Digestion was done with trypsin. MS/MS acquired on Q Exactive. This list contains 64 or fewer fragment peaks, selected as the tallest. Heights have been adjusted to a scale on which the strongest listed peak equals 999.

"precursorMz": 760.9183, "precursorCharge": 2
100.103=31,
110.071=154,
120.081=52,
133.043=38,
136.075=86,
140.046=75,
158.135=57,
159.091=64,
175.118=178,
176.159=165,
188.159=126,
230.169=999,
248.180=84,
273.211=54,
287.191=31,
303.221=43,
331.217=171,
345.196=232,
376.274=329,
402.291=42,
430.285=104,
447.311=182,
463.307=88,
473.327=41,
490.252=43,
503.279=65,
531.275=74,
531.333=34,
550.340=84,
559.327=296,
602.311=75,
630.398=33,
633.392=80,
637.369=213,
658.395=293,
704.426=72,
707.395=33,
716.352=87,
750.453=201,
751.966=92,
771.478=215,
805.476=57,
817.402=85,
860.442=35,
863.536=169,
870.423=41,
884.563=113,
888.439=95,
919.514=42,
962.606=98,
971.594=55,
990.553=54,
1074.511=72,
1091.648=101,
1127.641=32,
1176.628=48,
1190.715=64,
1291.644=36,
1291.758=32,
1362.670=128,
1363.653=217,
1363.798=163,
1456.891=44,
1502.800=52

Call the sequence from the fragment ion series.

From precursor m/z 760.9183 and charge 2+, the neutral mass comes to 1519.822 Da.

y ladder (C-terminus first), start = water + proton (19.018):
y1 376.274: +357.256 = K(+229.16)
y2 447.311: +71.037 = A
y3 633.392: +186.081 = W
y4 704.426: +71.034 = A
y5 805.476: +101.050 = T
y6 919.514: +114.038 = N
y7 990.553: +71.039 = A
y8 1176.628: +186.075 = W
The gap from the last y ion to the whole peptide (MH+) is 344.20, which corresponds to D with the terminal +229.16

b series read N-terminus first; origin at a proton (1.007):
b1 345.196: +344.189 = D with the terminal +229.16
b2 531.275: +186.079 = W
b3 602.311: +71.036 = A
b4 716.352: +114.041 = N
b5 817.402: +101.050 = T
b6 888.439: +71.037 = A
b7 1074.511: +186.072 = W
Delta (MH+ - H2O - last b): 428.31 = maybe A + K(+229.16); order not shown

The peptide matched here is [+229.1629]-DWANTAWAK[+229.1629]; its mass is calculated as 1519.819 Da.

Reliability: 0.99
Peaks accounted for: [(376.274, "y1"), (447.311, "y2"), (633.392, "y3"), (704.426, "y4"), (805.476, "y5"), (919.514, "y6"), (990.553, "y7"), (1176.628, "y8"), (345.196, "b1"), (531.275, "b2"), (602.311, "b3"), (716.352, "b4"), (817.402, "b5"), (888.439, "b6"), (1074.511, "b7"), (430.285, "y2-NH3"), (870.423, "b6-H2O"), (503.279, "a2"), (860.442, "a6"), (159.091, "W immonium"), (230.169, "cleaved tag")]